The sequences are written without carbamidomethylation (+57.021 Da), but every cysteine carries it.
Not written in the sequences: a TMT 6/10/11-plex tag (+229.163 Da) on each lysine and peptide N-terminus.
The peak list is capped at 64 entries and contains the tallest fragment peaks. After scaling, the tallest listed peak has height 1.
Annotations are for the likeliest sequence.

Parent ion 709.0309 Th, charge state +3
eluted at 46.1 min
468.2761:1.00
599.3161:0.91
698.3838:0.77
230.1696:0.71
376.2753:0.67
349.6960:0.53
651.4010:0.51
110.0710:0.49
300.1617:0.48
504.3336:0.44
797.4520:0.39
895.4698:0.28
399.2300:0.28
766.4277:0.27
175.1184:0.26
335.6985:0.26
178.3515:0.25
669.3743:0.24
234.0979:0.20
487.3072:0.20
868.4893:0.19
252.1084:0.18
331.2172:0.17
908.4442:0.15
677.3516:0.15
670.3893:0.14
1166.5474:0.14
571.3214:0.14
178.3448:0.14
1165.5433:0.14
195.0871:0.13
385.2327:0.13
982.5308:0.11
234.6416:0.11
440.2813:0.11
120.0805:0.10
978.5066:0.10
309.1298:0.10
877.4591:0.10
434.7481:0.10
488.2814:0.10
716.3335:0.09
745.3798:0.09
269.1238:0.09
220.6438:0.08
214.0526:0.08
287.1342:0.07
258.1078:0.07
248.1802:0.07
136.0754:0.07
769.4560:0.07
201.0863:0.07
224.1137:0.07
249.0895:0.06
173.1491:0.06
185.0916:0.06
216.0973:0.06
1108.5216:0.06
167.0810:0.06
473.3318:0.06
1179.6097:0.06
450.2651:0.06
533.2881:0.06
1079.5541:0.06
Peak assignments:
y(1) 376.2753
y(2) 504.3336
y(3) 651.4010
y(4) 766.4277
y(5) 895.4698
b(1) 331.2172
b(2) 468.2761
b(2)(2+) 234.6416
b(3) 599.3161
b(3)(2+) 300.1617
b(4) 698.3838
b(4)(2+) 349.6960
b(5) 797.4520
b(5)(2+) 399.2300
b(6) 868.4893
b(6)(2+) 434.7481
b(7) 982.5308
y(2)-NH3 487.3072
y(5)-H2O 877.4591
y(6)-CH4SO 978.5066
y(7)-CH4SO 1079.5541
b(2)-H2O 450.2651
b(8)-H2O(2+) 533.2881
a(2) 440.2813
a(3) 571.3214
a(4) 670.3893
a(5) 769.4560
internal NT 216.0973
internal TM(+15.99) 249.0895
internal ANT-H2O 269.1238
internal ANT 287.1342
immonium H 110.0710
immonium F 120.0805
tag ion 230.1696
Candidate: THMVVANTM(+15.99)EDFQK (99%)
PTMs: oxidation on M9
Error: -1.9 ppm
Cleavages seen: 12 of 13
Species: Homo sapiens
Observed mass: 2124.071 Da

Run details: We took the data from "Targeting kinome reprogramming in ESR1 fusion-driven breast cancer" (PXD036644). Species listed for the study: Homo sapiens and Mus musculus. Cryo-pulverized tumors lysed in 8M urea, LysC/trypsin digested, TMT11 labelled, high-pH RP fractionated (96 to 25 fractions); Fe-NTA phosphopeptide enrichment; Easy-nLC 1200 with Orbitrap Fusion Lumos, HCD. Enzyme: trypsin. The method of fragmentation was HCD.